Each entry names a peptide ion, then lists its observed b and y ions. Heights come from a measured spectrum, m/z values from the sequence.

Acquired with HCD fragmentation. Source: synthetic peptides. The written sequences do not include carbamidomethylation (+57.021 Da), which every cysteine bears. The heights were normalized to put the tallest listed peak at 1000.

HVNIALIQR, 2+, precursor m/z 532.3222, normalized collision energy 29
926.578 / 300 = y8
827.510 / 1000 = y7
713.467 / 100 = y6
648.383 / 30 = b6
600.383 / 140 = y5
535.299 / 20 = b5
529.346 / 40 = y4
464.262 / 40 = b4
416.262 / 20 = y3
351.178 / 50 = b3
237.135 / 450 = b2
175.119 / 60 = y1

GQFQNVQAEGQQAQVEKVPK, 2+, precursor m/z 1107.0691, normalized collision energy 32
1969.973 / 60 = b18
1752.924 / 110 = y16
1638.881 / 90 = y15
1539.812 / 230 = y14
1411.754 / 270 = y13
1340.717 / 140 = y12
1211.674 / 280 = y11
1026.594 / 80 = y9
1014.529 / 60 = y18++
1002.464 / 60 = b9
898.536 / 70 = y8
876.966 / 70 = y16++
873.421 / 60 = b8
827.499 / 80 = y7
802.384 / 80 = b7
699.440 / 150 = y6
674.326 / 280 = b6
600.372 / 190 = y5
575.257 / 130 = b5
471.329 / 110 = y4
461.214 / 50 = b4
343.234 / 220 = y3
333.156 / 210 = b3
244.166 / 1000 = y2
186.087 / 370 = b2
147.113 / 110 = y1

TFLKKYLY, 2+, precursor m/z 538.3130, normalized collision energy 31
894.545 / 180 = b7
827.503 / 750 = y6
781.461 / 220 = b6
714.419 / 480 = y5
586.324 / 320 = y4
487.789 / 460 = y7++
447.776 / 200 = b7++
414.255 / 280 = y6++
362.207 / 80 = b3
295.165 / 200 = y2
249.123 / 1000 = b2
182.081 / 580 = y1

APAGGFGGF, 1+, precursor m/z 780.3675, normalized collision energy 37
709.330 / 230 = y8
615.289 / 40 = b8
612.278 / 50 = y7
558.267 / 40 = b7
541.241 / 80 = y6
501.246 / 110 = b6
484.219 / 30 = y5
427.198 / 120 = y4
354.177 / 370 = b5
297.156 / 200 = b4
280.129 / 300 = y3
240.134 / 230 = b3
223.108 / 270 = y2
169.097 / 1000 = b2
166.086 / 510 = y1

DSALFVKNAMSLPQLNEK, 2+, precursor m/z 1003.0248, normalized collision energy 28
1471.794 / 125 = y13
1372.725 / 312 = y12
1277.656 / 250 = b12
1244.630 / 438 = y11
1130.587 / 125 = y10
1077.540 / 125 = b10
1059.550 / 188 = y9
946.499 / 125 = b9
945.511 / 125 = y17++
928.510 / 188 = y8
875.462 / 62 = b8
866.477 / 62 = y15++
841.478 / 125 = y7
809.935 / 125 = y14++
736.401 / 62 = y13++
728.394 / 1000 = y6
686.866 / 125 = y12++
633.324 / 188 = b6
631.341 / 62 = y5
534.256 / 312 = b5
503.282 / 125 = y4
390.198 / 188 = y3
387.187 / 250 = b4
274.103 / 125 = b3

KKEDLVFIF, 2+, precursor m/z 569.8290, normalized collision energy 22
973.572 / 160 = b8
860.488 / 340 = b7
713.419 / 170 = b6
614.351 / 40 = b5
525.307 / 10 = y4
501.267 / 20 = b4
487.289 / 1000 = b8++
430.747 / 200 = b7++
426.239 / 70 = y3
279.170 / 240 = y2
166.086 / 200 = y1

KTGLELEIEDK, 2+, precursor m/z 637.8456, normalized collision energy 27
1146.589 / 1000 = y10
1128.578 / 370 = b10
1045.541 / 660 = y9
1013.551 / 330 = b9
988.520 / 60 = y8
884.509 / 140 = b8
875.436 / 220 = y7
771.425 / 190 = b7
746.393 / 200 = y6
642.382 / 80 = b6
633.309 / 120 = y5
573.798 / 40 = y10++
564.793 / 20 = b10++
529.298 / 80 = b5
504.266 / 220 = y4
400.255 / 50 = b4
391.182 / 120 = y3
287.171 / 20 = b3
262.140 / 530 = y2
230.150 / 140 = b2
147.113 / 210 = y1

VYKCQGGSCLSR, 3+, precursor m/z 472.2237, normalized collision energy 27
1024.430 / 160 = y9
864.399 / 70 = y8
736.341 / 140 = y7
679.319 / 100 = y6
658.298 / 1000 = y11++
622.298 / 120 = y5
577.260 / 470 = b10++
576.766 / 780 = y10++
535.266 / 130 = y4
512.719 / 70 = y9++
375.235 / 110 = y3
368.674 / 20 = y7++
311.652 / 30 = y5++
268.136 / 40 = y4++
263.139 / 70 = b2
262.151 / 70 = y2
175.119 / 30 = y1

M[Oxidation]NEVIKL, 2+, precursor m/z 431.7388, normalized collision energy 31
715.435 / 120 = y6
603.281 / 40 = b5
601.392 / 140 = y5
490.197 / 400 = b4
472.349 / 160 = y4
391.128 / 570 = b3
373.281 / 340 = y3
262.086 / 460 = b2
260.197 / 1000 = y2
132.102 / 500 = y1

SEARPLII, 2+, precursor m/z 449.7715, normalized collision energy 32
811.504 / 30 = y7
767.441 / 380 = b7
682.461 / 380 = y6
654.357 / 1000 = b6
611.424 / 30 = y5
541.273 / 40 = b5
455.323 / 30 = y4
444.220 / 190 = b4
384.224 / 20 = b7++
327.682 / 60 = b6++
288.119 / 10 = b3
271.140 / 110 = b5++
245.186 / 80 = y2
222.614 / 20 = b4++
217.082 / 130 = b2
132.102 / 400 = y1

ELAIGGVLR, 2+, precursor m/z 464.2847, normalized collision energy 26
685.436 / 400 = y7
614.398 / 270 = y6
501.314 / 1000 = y5
444.293 / 110 = y4
427.255 / 20 = b4
387.271 / 10 = y3
343.221 / 20 = y7++
314.171 / 160 = b3
307.703 / 60 = y6++
288.203 / 30 = y2
243.134 / 150 = b2
175.119 / 20 = y1

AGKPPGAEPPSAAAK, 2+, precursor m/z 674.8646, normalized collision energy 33
1092.568 / 200 = y12
995.516 / 170 = y11
898.463 / 50 = y10
841.441 / 10 = y9
770.404 / 30 = y8
708.367 / 30 = b8
641.362 / 200 = y7
610.835 / 20 = y13++
546.788 / 1000 = y12++
498.261 / 150 = y11++
495.256 / 20 = b11++
354.214 / 70 = b4
289.187 / 20 = y3
257.161 / 40 = b3
218.150 / 40 = y2
147.113 / 40 = y1

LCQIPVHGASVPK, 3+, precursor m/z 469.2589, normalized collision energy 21
1004.589 / 10 = y10
891.505 / 260 = y9
711.386 / 20 = b6
695.383 / 60 = y7
646.843 / 830 = y12++
630.332 / 20 = b12++
612.317 / 20 = b5
581.805 / 30 = b11++
566.827 / 1000 = y11++
558.325 / 850 = y6
532.271 / 40 = b10++
515.265 / 100 = b4
502.798 / 400 = y10++
446.256 / 850 = y9++
424.726 / 80 = b7++
402.181 / 230 = b3
397.730 / 10 = y8++
348.195 / 190 = y7++
274.122 / 710 = b2
244.166 / 230 = y2
147.113 / 20 = y1